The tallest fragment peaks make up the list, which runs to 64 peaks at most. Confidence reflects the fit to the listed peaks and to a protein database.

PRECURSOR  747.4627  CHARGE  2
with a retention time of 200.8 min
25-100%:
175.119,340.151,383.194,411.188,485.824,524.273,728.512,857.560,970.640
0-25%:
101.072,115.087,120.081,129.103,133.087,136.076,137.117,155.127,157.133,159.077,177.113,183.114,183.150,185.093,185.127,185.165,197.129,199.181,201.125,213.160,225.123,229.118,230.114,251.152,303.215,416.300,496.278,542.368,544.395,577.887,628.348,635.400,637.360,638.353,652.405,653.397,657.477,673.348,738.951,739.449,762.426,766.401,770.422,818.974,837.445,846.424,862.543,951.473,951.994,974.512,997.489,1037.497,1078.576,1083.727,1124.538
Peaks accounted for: y1 +R 175.12; y2 +K 303.22; y3 +L 416.30; y4 +K 544.40; y5 +L 657.48; y6 +A 728.51; y7 +E 857.56; y8 +L 970.64; y8^2 485.82; y9 +L 1083.73; y9^2 542.37; y10^2 +A 577.89; y11^2 +D 635.40; b2 +(pyro)-QL 225.12; b3 +D 340.15; b4 +A 411.19; b5 +L 524.27; b6 +L 637.36; b7 +E 766.40; b8 +A 837.45; a2 197.13; a4 383.19; a5 496.28; precursor-NH3^2 738.95; int. AL-CO 157.13; int. AL 185.13; int. LD-CO 201.13; int. LD 229.12; imm. Q 101.07
ID: (pyro)-QLDALLEALKLKR
Reliability: almost certain, 99%
Alternative assignments: none found
Modifications: cyclisation to pyroglutamate on the N-terminus | Formula: C68H120N18O19 | Explained intensity: 70% | Cleavages seen: 11 of 12 | Taxon: Homo sapiens | Neutral mass: 1492.911 Da | Residues the ladder does not order: Q1-L2

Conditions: The biological source of the sample is Homo sapiens. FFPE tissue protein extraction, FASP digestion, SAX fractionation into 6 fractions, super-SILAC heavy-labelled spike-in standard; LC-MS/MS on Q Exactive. Sample conditions: material: prostate tissue, FFPE radical prostatectomy; extract: whole cell protein extract, FASP digest; method: super-SILAC spike-in, SAX fractionation, Q Exactive. The protease used was trypsin. Precursors were fragmented using HCD.